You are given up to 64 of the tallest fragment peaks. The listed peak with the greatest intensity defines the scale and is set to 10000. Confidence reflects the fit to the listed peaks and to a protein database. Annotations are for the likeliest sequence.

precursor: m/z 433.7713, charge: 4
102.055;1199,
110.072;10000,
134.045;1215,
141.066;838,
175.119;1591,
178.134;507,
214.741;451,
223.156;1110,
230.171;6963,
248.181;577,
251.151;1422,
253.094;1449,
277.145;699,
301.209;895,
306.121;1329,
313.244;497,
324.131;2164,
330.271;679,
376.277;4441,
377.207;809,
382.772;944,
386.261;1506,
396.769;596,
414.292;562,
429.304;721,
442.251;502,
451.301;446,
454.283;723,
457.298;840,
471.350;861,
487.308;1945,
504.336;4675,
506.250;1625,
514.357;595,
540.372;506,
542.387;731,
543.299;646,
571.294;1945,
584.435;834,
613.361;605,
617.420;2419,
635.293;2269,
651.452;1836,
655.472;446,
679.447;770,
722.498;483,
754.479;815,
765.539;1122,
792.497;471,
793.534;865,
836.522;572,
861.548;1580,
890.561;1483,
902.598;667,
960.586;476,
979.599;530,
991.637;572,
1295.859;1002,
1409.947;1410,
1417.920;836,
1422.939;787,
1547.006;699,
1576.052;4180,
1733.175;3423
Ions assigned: y1 +K[+229.1629] 376.277 | y2 +Q 504.336 | y3 +L 617.420 | y4 +H 754.479 | y7 +LK[+229.1629]A 1295.859 | b3 +ADH 324.131 | b6^2 +LLK[+229.1629] 454.283 | y2-NH3 487.308 | b3-H2O 306.121 | b7-H2O 960.586 | internal LK[+229.1629]A 542.387 | internal LLK[+229.1629] 584.435 | internal LLK[+229.1629]A 655.472 | internal LK[+229.1629]AH 679.447 | immonium H 110.072 | cleaved tag 230.171
Possible sequences:
* ADHLLK[+229.1629]AHLQK[+229.1629]	confident, 99%
PTMs: a TMT 6/10/11-plex tag on K6 and a TMT 6/10/11-plex tag on K11 | Precursor error: -0.0 ppm | Bond coverage: 7 of 10 | Protein match: Glycine--tRNA ligase (GARS1, P41250) | Protein positions: 214-224 | Precursor neutral mass: 1731.056 Da

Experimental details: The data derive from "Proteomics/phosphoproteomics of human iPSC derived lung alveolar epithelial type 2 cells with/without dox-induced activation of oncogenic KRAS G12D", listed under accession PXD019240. The sample derives from Homo sapiens. Recorded for this sample: strain: iPSC line with NKX2-1 GFP and SFTPC tdTomato reporters; material: iPSC-derived alveolar epithelial type 2 cells; genotype: doxycycline-inducible KRAS G12D in AAVS1; extract: whole proteome; tmt mix: doxycycline vs vehicle. Digestion was done with trypsin. Tandem mass spectra were obtained on Q Exactive HF-X. The peak lists were processed by MaxQuant, which moves fragments of known charge to their 1+ m/z.